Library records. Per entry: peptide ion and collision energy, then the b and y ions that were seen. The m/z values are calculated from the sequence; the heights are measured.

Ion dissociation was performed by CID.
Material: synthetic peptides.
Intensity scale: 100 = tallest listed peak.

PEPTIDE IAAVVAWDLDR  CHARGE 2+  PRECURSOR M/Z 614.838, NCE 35
185.1284 ... 7.00 b2 | 256.1656 ... 17.00 b3 | 290.1459 ... 10.00 y2 | 355.2340 ... 32.01 b4 |
403.2299 ... 8.00 y3 | 437.7245 ... 1.00 y7(2+) | 454.3024 ... 31.01 b5 | 487.2587 ... 4.00 y8(2+) |
518.2569 ... 36.01 y4 | 522.7773 ... 12.00 y9(2+) | 525.3395 ... 42.99 b6 | 558.2958 ... 13.00 y10(2+) |
704.3362 ... 83.98 y5 | 711.4188 ... 20.00 b7 | 775.3734 ... 91.99 y6 | 826.4457 ... 7.00 b8 |
874.4418 ... 100.00 y7 | 939.5298 ... 11.00 b9 | 973.5101 ... 16.00 y8 | 1044.5472 ... 23.00 y9 |
1054.5568 ... 4.00 b10 | 1115.5844 ... 3.00 y10

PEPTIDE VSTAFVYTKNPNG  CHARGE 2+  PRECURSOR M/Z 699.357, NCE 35
287.1350 ... 29.00 y3 | 288.1554 ... 5.00 b3 | 359.1925 ... 5.00 b4 | 401.1779 ... 16.00 y4 |
499.2713 ... 4.00 b9(2+) | 506.2609 ... 17.00 b5 | 520.2640 ... 4.00 y9(2+) | 529.2729 ... 38.99 y5 |
555.7825 ... 7.00 y10(2+) | 556.2928 ... 15.00 b10(2+) | 604.8192 ... 6.00 b11(2+) | 605.3293 ... 66.99 b6 |
606.3064 ... 32.01 y11(2+) | 630.3206 ... 50.98 y6 | 649.8224 ... 23.00 y12(2+) | 661.8406 ... 41.99 b12(2+) |
768.3926 ... 21.00 b7 | 793.3839 ... 100.00 y7 | 869.4404 ... 21.00 b8 | 892.4523 ... 46.00 y8 |
997.5353 ... 21.00 b9 | 1039.5208 ... 28.00 y9 | 1110.5579 ... 1.00 y10 | 1111.5782 ... 95.02 b10

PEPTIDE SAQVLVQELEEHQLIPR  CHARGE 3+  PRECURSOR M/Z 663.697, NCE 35
272.1717 ... 7.00 y2 | 287.1350 ... 10.00 b3 | 382.2323 ... 3.00 y6(2+) | 385.2558 ... 6.00 y3 |
386.2034 ... 15.00 b4 | 446.7536 ... 4.00 y7(2+) | 498.3398 ... 2.00 y4 | 499.2875 ... 17.00 b5 |
511.2749 ... 31.01 y8(2+) | 567.8170 ... 8.00 y9(2+) | 598.3559 ... 14.00 b6 | 626.3984 ... 2.00 y5 |
632.3383 ... 15.00 y10(2+) | 696.3675 ... 41.99 y11(2+) | 726.4145 ... 3.00 b7 | 746.3755 ... 81.01 b13(2+) |
802.9175 ... 100.00 b14(2+) | 851.9780 ... 83.01 y14(2+) | 855.4570 ... 3.00 b8 | 859.4596 ... 6.00 b15(2+) |
907.9860 ... 6.00 b16(2+) | 916.0073 ... 34.01 y15(2+) | 951.5258 ... 2.00 y16(2+) | 968.5411 ... 12.00 b9 |
1097.5837 ... 2.00 b10

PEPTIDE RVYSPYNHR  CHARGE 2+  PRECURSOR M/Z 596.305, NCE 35
175.1190 ... 31.32 y1 | 256.1768 ... 4.04 b2 | 295.1457 ... 2.02 y4(2+) | 312.1779 ... 15.15 y2 |
343.6721 ... 7.07 y5(2+) | 387.1881 ... 2.02 y6(2+) | 419.2401 ... 3.03 b3 | 426.2208 ... 3.03 y3 |
440.7192 ... 5.05 b7(2+) | 506.2722 ... 13.13 b4 | 509.2487 ... 39.40 b8(2+) | 518.2540 ... 37.38 y8(2+) |
589.2841 ... 2.02 y4 | 686.3369 ... 28.27 y5 | 766.3882 ... 6.06 b6 | 773.3689 ... 15.15 y6 |
880.4312 ... 45.46 b7 | 936.4323 ... 31.32 y7 | 1017.4901 ... 100.00 b8 | 1035.5006 ... 42.43 y8

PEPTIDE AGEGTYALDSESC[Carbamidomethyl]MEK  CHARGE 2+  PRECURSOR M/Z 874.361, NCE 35
258.1085 ... 1.00 b3 | 276.1554 ... 2.00 y2 | 315.1299 ... 1.00 b4 | 407.1959 ... 5.00 y3 |
416.1776 ... 3.00 b5 | 567.2265 ... 15.00 y4 | 579.2409 ... 6.00 b6 | 650.2780 ... 8.00 b7 |
654.2585 ... 34.01 y5 | 717.2998 ... 4.00 y12(2+) | 745.8105 ... 36.01 y13(2+) | 763.3621 ... 14.00 b8 |
783.3011 ... 16.00 y6 | 810.3318 ... 10.00 y14(2+) | 838.8425 ... 5.00 y15(2+) | 878.3890 ... 1.00 b9 |
965.4211 ... 4.00 b10 | 985.3601 ... 100.00 y8 | 1094.4636 ... 7.00 b11 | 1098.4442 ... 81.01 y9 |
1169.4813 ... 85.01 y10 | 1181.4957 ... 5.00 b12 | 1332.5447 ... 38.99 y11 | 1341.5264 ... 2.00 b13 |
1433.5923 ... 5.00 y12 | 1472.5668 ... 4.00 b14 | 1490.6138 ... 5.00 y13 | 1601.6094 ... 8.00 b15